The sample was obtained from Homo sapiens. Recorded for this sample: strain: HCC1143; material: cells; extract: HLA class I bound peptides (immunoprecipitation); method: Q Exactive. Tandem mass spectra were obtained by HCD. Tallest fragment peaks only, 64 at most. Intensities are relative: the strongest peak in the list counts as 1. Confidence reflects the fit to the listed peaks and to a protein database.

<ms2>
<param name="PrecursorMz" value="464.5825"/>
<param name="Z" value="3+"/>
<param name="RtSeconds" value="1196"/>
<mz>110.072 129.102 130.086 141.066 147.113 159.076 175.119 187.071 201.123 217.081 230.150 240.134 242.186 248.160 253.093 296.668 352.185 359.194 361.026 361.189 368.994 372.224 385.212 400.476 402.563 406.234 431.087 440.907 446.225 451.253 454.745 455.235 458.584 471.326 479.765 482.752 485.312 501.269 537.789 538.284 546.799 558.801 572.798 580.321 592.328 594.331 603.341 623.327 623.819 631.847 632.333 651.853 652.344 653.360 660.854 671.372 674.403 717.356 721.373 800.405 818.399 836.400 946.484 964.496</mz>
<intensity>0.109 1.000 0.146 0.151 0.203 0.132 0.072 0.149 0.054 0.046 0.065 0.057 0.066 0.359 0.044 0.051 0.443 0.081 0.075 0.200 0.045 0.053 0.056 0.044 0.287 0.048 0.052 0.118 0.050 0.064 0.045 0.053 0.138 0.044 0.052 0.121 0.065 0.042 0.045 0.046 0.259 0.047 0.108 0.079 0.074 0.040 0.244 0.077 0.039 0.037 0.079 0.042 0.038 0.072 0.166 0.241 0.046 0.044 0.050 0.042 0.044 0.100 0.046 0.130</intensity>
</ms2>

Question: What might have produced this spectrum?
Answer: ADLKKDEKSETK
Posterior probability: 0.99

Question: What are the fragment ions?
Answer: 147.11 = y1 | 248.16 = y2 | 592.33 = y5 | 296.67 = y5 2+ | 721.37 = y6 | 361.19 = y6 2+ | 836.40 = y7 | 964.50 = y8 | 482.75 = y8 2+ | 546.80 = y9 2+ | 603.34 = y10 2+ | 402.56 = y10 3+ | 660.85 = y11 2+ | 440.91 = y11 3+ | 187.07 = b2 | 671.37 = b6 | 572.80 = b10 2+ | 623.33 = b11 2+ | 129.10 = y1-H2O | 130.09 = y1-NH3 | 230.15 = y2-H2O | 359.19 = y3-H2O | 446.23 = y4-H2O | 352.19 = y6-H2O 2+ | 946.48 = y8-H2O | 537.79 = y9-H2O 2+ | 538.28 = y9-NH3 2+ | 594.33 = y10-H2O 2+ | 651.85 = y11-H2O 2+ | 652.34 = y11-NH3 2+ | 653.36 = b6-H2O | 159.08 = a2 | 458.58 = precursor-H2O 3+ | 217.08 = internal-SE | 242.19 = internal-LK | 372.22 = internal-KKD | 485.31 = internal-DLKK | 501.27 = internal-KKDE